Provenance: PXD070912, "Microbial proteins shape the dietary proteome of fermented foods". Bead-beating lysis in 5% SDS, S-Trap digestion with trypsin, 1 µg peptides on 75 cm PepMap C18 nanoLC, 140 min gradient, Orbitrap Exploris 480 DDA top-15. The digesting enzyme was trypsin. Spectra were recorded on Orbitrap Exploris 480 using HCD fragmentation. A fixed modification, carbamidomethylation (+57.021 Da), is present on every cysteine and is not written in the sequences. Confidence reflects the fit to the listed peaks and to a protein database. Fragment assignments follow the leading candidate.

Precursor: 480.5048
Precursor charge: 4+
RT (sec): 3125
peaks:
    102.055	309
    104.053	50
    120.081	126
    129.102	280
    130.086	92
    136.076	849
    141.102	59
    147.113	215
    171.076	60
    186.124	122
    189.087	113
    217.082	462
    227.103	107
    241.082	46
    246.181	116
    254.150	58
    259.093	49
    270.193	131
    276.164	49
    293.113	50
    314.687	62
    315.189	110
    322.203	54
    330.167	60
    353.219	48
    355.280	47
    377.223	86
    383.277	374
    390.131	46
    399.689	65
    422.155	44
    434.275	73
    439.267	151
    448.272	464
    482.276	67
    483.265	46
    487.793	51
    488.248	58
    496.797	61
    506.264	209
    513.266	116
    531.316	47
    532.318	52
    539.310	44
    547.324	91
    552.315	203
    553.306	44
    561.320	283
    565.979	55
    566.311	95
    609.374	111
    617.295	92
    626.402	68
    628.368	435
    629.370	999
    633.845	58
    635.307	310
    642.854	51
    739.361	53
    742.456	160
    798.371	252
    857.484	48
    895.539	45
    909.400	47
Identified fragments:
147.113 → y1
246.181 → y2
377.223 → y3
506.264 → y4
635.307 → y5
798.371 → y6
399.689 → y6++
270.193 → b2
383.277 → b3
609.374 → b5
895.539 → b8
448.272 → b8++
496.797 → b9++
561.320 → b10++
642.854 → b11++
129.102 → y1-H2O
130.086 → y1-NH3
617.295 → y5-H2O
909.400 → y7-H2O
439.267 → b8-H2O++
487.793 → b9-H2O++
552.315 → b10-H2O++
633.845 → b11-H2O++
355.280 → a3
186.124 → internal KG
227.103 → internal PE
241.082 → internal EE-H2O
259.093 → internal EE
293.113 → internal EY
390.131 → internal EEM
422.155 → internal EYE
513.266 → internal PEKGT
102.055 → immonium E
104.053 → immonium M
136.076 → immonium Y
Candidates, best first:
- RLLPEKGTPEYEEMVK	0.99
Calculated monoisotopic mass: 1917.9870 Da
Intensity explained: 60%
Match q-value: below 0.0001
Neutral mass: 1917.990 Da